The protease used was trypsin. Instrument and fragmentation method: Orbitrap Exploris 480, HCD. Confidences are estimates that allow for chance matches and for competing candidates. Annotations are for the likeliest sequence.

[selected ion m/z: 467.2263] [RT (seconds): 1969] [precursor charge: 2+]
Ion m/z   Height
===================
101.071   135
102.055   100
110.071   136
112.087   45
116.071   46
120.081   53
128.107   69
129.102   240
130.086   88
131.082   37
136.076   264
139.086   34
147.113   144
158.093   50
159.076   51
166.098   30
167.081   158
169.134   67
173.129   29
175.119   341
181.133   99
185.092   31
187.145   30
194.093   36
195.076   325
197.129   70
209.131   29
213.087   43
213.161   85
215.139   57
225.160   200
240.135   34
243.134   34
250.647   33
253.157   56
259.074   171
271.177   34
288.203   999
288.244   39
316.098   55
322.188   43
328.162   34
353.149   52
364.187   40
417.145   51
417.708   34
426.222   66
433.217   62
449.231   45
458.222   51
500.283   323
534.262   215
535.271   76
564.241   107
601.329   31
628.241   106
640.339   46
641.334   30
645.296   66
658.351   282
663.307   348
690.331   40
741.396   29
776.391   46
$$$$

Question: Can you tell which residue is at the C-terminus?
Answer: Arginine, written R.

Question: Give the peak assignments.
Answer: 101.07: a1+, 112.09: Imm-R-NH3, 131.08: internal GT-CO, 158.09: y1-NH3+, 159.08: internal GT, 175.12: y1+, 185.09: internal PD-CO, 213.09: internal PD, 250.65: y4++, 259.07: b2-NH3+, 271.18: y2-NH3+, 288.20: y2+, 316.10: b3-NH3+, 417.15: b4-NH3+, 458.22: precursor-H2O++, 500.28: y4+, 601.33: y5+, 628.24: b6-H2O+, 640.34: y6-H2O+, 658.35: y6+

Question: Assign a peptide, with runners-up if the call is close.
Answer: QM(ox)GTPDIR (99%)

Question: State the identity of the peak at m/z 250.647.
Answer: The ion at m/z 250.647 is y4++, corresponding to the last 4 residues (PDIR), charge 2+.